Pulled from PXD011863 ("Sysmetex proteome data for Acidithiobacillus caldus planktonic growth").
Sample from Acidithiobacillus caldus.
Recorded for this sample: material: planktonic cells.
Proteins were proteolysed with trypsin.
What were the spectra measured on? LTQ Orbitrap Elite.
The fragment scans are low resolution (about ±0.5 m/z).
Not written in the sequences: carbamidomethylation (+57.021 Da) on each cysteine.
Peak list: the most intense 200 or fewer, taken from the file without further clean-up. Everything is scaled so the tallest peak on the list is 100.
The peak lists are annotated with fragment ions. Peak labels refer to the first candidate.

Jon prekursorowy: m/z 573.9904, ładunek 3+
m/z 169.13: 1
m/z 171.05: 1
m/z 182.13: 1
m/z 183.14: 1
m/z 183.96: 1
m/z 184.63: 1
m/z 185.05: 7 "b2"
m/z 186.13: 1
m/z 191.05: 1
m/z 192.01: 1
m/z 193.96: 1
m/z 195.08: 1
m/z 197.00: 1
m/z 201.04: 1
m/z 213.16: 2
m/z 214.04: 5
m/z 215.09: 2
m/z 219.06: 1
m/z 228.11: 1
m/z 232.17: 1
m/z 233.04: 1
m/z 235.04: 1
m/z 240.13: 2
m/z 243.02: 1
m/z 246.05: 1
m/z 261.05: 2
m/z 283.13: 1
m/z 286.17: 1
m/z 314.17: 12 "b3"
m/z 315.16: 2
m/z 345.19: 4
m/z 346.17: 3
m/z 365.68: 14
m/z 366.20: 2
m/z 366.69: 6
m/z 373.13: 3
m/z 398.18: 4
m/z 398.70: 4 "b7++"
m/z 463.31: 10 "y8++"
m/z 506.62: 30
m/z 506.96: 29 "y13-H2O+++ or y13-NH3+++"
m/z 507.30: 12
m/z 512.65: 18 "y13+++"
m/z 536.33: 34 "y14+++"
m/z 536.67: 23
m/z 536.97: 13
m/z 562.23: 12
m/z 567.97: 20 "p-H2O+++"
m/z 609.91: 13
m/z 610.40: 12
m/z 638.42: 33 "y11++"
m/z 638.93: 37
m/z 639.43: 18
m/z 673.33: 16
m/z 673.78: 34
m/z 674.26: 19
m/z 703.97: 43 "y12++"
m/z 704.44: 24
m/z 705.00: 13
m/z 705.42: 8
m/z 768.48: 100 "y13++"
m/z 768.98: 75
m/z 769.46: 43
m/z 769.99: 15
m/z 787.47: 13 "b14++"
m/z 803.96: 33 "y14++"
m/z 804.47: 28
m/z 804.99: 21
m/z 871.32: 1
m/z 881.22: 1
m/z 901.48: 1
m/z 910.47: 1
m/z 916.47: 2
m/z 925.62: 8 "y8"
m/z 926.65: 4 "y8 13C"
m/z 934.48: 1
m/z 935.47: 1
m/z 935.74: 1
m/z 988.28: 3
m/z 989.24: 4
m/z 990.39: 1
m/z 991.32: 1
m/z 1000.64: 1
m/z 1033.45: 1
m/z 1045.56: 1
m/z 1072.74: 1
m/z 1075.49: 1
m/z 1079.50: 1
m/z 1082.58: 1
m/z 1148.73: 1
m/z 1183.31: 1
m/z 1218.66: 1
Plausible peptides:
#1 IAEMGHRPLLVVQEK | confident, 99%
Mods: none
Chemical formula: C76H130N22O21S
Matched intensity: 40%
From protein: Carboxysome peptide A (BAE27_10690, A0A1E7YRN0)
Residues: 16-30
Species: Acidithiobacillus caldus
Order not shown by the fragments: G5-R7, P8-E14